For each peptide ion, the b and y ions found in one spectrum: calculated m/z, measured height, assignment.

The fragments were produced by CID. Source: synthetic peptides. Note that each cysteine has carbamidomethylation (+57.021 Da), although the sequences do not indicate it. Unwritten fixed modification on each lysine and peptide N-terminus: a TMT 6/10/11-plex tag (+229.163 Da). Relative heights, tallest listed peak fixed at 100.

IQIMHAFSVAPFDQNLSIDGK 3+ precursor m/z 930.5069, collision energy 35
331.208  1 (y4 2+)
343.254  6 (b1)
376.276  18 (y1)
431.266  4 (y6 2+)
433.297  47 (y2)
462.270  56 (b6 2+)
471.313  11 (b2)
488.287  5 (y7 2+)
535.805  3 (b7 2+)
548.324  53 (y3)
552.317  1 (y8 2+)
584.397  13 (b3)
661.408  29 (y4)
664.373  86 (b10 2+)
683.364  4 (y10 2+)
712.900  9 (b11 2+)
715.437  44 (b4)
731.891  67 (y11 2+)
748.440  84 (y5)
767.409  9 (y12 2+)
816.943  8 (y13 2+)
843.947  29 (b13 2+)
852.496  27 (b5)
860.459  18 (y14 2+)
861.524  33 (y6)
923.533  3 (b6)
964.998  15 (b15 2+)
969.512  6 (y16 2+)
975.567  23 (y7)
1038.042  4 (y17 2+)
1065.056  25 (b17 2+)
1070.602  15 (b7)
1103.626  29 (y8)
1157.634  8 (b8)
1160.104  8 (y19 2+)
1179.112  13 (b19 2+)
1218.653  16 (y9)
1224.133  3 (y20 2+)
1256.702  20 (b9)
1327.739  75 (b10)
1365.721  5 (y10)
1462.774  100 (y11)
1533.811  28 (y12)
1571.861  1 (b12)
1632.879  4 (y13)
1686.888  4 (b13)
1719.911  4 (y14)

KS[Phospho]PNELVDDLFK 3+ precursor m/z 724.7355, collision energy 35
294.218  10 (b1 2+)
376.276  55 (y1)
377.717  60 (b2 2+)
426.243  2 (b3 2+)
433.745  4 (y5 2+)
483.265  36 (b4 2+)
523.344  73 (y2)
539.821  10 (y7 2+)
547.786  66 (b5 2+)
587.428  10 (b1)
604.342  100 (y8 2+)
636.428  95 (y3)
653.862  97 (b7 2+)
661.364  11 (y9 2+)
709.890  26 (y10 2+)
711.376  90 (b8 2+)
751.455  71 (y4)
754.426  6 (b2)
768.889  96 (b9 2+)
793.389  5 (y11 2+)
825.431  60 (b10 2+)
851.479  3 (b3)
866.482  70 (y5)
898.965  26 (b11 2+)
965.522  44 (b4)
1078.635  32 (y7)
1207.677  20 (y8)
1418.773  30 (y10)
1421.744  9 (b8)

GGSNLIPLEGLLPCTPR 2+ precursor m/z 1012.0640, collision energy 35
431.245  2 (b3)
545.288  16 (b4)
630.303  32 (y5)
658.372  42 (b5)
743.387  15 (y6)
771.456  60 (b6)
856.471  1 (y7)
913.492  21 (y8)
981.593  5 (b8)
1042.535  4 (y9)
1110.636  10 (b9)
1155.619  1 (y10)
1167.657  1 (b10)
1252.672  100 (y11)
1280.741  6 (b11)
1365.756  12 (y12)
1393.825  21 (b12)
1478.840  3 (y13)
1592.883  1 (y14)
1736.936  1 (y16)

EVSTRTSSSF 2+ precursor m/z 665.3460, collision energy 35
253.118  14 (y2)
340.150  2 (y3)
359.213  71 (b1)
393.193  3 (y7 2+)
401.735  39 (b5 2+)
427.182  3 (y4)
436.709  3 (y8 2+)
452.258  15 (b6 2+)
458.281  43 (b2)
486.243  1 (y9 2+)
495.775  18 (b7 2+)
528.230  6 (y5)
539.291  34 (b8 2+)
545.313  33 (b3)
582.807  100 (b9 2+)
646.361  21 (b4)
684.331  8 (y6)
785.379  55 (y7)
802.462  6 (b5)
872.411  57 (y8)
903.510  2 (b6)
971.479  95 (y9)
990.542  3 (b7)
1077.574  3 (b8)
1164.606  2 (b9)

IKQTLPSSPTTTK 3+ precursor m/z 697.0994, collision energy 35
343.254  2 (b1)
350.760  2 (b2 2+)
376.276  6 (y1)
388.739  9 (y5 2+)
414.789  7 (b3 2+)
432.255  2 (y6 2+)
465.313  49 (b4 2+)
477.323  10 (y2)
521.855  100 (b5 2+)
524.298  25 (y8 2+)
570.381  6 (b6 2+)
578.371  11 (y3)
580.840  1 (y9 2+)
613.897  23 (b7 2+)
657.413  59 (b8 2+)
679.419  9 (y4)
756.464  6 (b10 2+)
776.472  54 (y5)
806.987  3 (b11 2+)
828.571  2 (b3)
857.511  3 (b12 2+)
863.504  9 (y6)
874.022  9 (y12 2+)
929.618  5 (b4)
950.536  8 (y7)
1042.703  25 (b5)
1047.588  53 (y8)
1160.672  2 (y9)
1226.787  2 (b7)
1261.720  1 (y10)
1313.819  3 (b8)

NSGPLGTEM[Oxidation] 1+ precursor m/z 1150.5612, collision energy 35
344.213  4 (b1)
431.245  8 (b2)
488.267  9 (b3)
585.319  3 (b4)
663.302  6 (y6)
698.403  36 (b5)
720.323  7 (y7)
755.425  20 (b6)
807.355  7 (y8)
856.473  32 (b7)
985.515  100 (b8)

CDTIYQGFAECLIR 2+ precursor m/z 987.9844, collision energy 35
390.201  16 (b1)
401.287  3 (y3)
505.228  100 (b2)
561.318  32 (y4)
606.275  51 (b3)
628.808  3 (y10 2+)
685.350  1 (y11 2+)
690.360  9 (y5)
719.360  70 (b4)
761.397  18 (y6)
882.423  51 (b5)
908.466  13 (y7)
965.487  71 (y8)
1010.481  45 (b6)
1067.503  27 (b7)
1093.546  36 (y9)
1214.571  29 (b8)
1256.609  96 (y10)
1285.608  19 (b9)
1369.693  27 (y11)
1414.651  28 (b10)
1470.741  93 (y12)
1574.682  7 (b11)
1585.768  22 (y13)
1687.766  9 (b12)
1800.850  15 (b13)

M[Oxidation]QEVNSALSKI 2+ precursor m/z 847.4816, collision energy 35
576.392  33 (y3)
781.934  100 (b10 2+)
961.588  33 (y7)
1060.656  33 (y8)

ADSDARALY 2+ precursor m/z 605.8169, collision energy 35
301.207  3 (b1)
416.234  20 (b2)
423.219  10 (b6 2+)
458.738  7 (b7 2+)
503.266  3 (b3)
515.280  19 (b8 2+)
522.303  1 (y4)
593.341  99 (y5)
618.293  100 (b4)
689.330  2 (b5)
795.400  15 (y7)
910.427  3 (y8)